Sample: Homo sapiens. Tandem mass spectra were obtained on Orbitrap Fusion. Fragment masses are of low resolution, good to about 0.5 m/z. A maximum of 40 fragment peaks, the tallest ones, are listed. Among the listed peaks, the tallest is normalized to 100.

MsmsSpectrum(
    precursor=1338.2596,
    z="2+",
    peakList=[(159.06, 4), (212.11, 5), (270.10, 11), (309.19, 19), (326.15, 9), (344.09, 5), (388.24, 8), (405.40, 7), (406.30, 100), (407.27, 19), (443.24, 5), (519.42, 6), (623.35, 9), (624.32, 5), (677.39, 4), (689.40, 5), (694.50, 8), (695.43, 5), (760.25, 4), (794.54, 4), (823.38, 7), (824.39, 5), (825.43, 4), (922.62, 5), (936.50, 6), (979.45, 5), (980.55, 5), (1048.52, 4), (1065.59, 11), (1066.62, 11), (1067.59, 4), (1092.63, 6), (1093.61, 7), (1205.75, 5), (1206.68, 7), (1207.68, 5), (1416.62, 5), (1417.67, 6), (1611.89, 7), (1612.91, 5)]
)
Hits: unassigned
Neutral mass: 2674.505 Da